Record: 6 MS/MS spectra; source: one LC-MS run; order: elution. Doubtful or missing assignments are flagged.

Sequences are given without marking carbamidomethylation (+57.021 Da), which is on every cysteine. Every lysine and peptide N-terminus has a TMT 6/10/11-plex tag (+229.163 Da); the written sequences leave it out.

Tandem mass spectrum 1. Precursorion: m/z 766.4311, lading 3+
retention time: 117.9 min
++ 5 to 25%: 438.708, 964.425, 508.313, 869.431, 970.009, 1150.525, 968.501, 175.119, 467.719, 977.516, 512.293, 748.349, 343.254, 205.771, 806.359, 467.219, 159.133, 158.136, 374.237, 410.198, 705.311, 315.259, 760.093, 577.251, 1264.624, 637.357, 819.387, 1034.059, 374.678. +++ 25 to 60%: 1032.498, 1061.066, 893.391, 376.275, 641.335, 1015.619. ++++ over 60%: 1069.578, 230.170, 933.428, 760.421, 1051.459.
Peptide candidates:
- LAEKDEEFENTRK with an M+1 precursor [55%]
Explained peaks:
230.17,whole tag
315.26,a1
343.25,b1
374.24,y4++
376.28,y1
508.31,b5++
512.29,y6++
637.36,b7++
641.34,y8++
760.09,prec-H2O+++
760.42,prec-NH3+++
977.52,y12++
1015.62,b5

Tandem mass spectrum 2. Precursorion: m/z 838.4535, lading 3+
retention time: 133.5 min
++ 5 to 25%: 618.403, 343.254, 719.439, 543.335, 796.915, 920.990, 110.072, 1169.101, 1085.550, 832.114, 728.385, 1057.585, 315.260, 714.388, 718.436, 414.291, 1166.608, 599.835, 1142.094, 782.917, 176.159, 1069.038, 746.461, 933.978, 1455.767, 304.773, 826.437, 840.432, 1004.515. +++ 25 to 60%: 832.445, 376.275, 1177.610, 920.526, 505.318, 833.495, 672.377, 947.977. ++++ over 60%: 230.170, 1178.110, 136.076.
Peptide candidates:
- LAEELRQEQEHSSQIEK with an M+1 precursor [99%]
Chemical formula: C101[13C]8H180N28[15N]2O37
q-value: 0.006
Explained peaks:
110.07,imm. H
230.17,whole tag
315.26,a1
343.25,b1
376.28,y1
414.29,b2
505.32,y2
543.34,b3
599.84,b8++
618.40,y3
672.38,b4
728.39,b10++
746.46,y4
796.92,b11++
832.11,prec-H2O+++
832.45,prec-NH3+++
833.50,y5
840.43,b12++
920.53,y6
920.99,y13++
947.98,b14++
1004.52,b15++
1057.59,y7
1069.04,b16++
1085.55,y16++
1455.77,b10

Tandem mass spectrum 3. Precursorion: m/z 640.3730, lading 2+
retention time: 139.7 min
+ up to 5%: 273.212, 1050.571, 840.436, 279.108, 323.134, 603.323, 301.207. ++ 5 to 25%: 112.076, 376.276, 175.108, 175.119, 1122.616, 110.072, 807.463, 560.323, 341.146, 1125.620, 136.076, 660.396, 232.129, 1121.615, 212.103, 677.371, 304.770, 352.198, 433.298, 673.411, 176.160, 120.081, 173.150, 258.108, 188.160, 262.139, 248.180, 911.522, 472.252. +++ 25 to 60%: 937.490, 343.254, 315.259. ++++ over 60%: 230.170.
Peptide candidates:
- APVDFSGK with an M+1 precursor [25%]
Explained peaks:
120.08,imm. F
230.17,whole tag
273.21,a1
301.21,b1
376.28,y1
433.30,y2

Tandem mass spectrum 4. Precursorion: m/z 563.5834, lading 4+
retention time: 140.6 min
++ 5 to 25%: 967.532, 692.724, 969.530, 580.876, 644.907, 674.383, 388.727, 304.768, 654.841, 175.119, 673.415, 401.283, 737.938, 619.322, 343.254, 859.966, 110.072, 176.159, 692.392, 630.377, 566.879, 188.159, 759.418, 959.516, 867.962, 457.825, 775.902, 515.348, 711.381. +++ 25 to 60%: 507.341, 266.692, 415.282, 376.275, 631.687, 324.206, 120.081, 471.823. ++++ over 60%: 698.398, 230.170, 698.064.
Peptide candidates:
- LKELAFQGEEDRK with an M+1 precursor [99%]
Chemical formula: C92[13C]12H171N22[15N]3O29
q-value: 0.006
Explained peaks:
120.08,imm. F
230.17,whole tag
266.69,y2++
324.21,y3++
343.25,b1
376.28,y1
388.73,y4++
415.28,b3++
471.82,b4++
507.34,b5++
515.35,y2-NH3
580.88,b6++
619.32,y8++
630.38,y3-NH3
644.91,b7++
654.84,y9++
673.42,b8++
711.38,y10++
737.94,b9++
759.42,y4-NH3
775.90,y11++
859.97,b11++

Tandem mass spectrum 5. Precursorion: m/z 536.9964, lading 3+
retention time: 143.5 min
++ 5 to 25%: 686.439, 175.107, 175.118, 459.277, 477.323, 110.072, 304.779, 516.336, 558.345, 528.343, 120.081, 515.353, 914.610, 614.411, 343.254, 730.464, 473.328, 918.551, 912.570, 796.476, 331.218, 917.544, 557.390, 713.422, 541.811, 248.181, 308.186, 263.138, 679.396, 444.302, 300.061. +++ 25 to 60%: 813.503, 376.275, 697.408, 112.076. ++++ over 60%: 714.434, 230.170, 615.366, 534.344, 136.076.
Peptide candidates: none found

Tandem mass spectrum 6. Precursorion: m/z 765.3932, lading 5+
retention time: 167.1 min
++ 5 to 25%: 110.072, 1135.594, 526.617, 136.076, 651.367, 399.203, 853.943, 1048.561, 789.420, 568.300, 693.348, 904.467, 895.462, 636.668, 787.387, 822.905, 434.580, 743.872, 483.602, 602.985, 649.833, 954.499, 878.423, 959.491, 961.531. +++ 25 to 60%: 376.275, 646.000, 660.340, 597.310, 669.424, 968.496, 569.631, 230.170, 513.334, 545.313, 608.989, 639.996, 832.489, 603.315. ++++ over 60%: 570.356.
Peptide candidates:
- VTDDHFKFEETQIQASTSYSSEYVGHK with an M+2 precursor [98%]
Chemical formula: C162[13C]12H261N38[15N]3O55
Explained peaks:
110.07,imm. H
136.08,imm. Y
230.17,whole tag
376.28,y1
399.20,b5++
434.58,b7+++
483.60,b8+++
513.33,y2
526.62,b9+++
545.31,b3
568.30,y8++
569.63,b10+++
570.36,y3
603.32,b11+++
646.00,b12+++
649.83,y9++
651.37,b7++
660.34,b4
669.42,y4
693.35,y10++
743.87,y11++
787.39,y12++
789.42,b9++
822.91,y13++
832.49,y5
853.94,b10++
878.42,y14-NH3++
895.46,b11-H2O++
904.47,b11++
959.49,b12-H2O++
961.53,y6
968.50,b12++
1048.56,y7
1135.59,y8

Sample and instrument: The sample was prepared from Platynereis dumerilii. The study profiles head proteomes of the marine annelid Platynereis dumerilii across sex, sexual maturation stage (immature, premature, mature) and circalunar phase (new moon versus free-running full moon), alongside transcriptomes from the same samples. A second TMT set compared immature animals at new moon and free-running full moon to confirm the strong lunar regulation of proteins. Proteins were subjected to digestion with trypsin. Peptides were fragmented with HCD and the spectra were recorded on Q Exactive.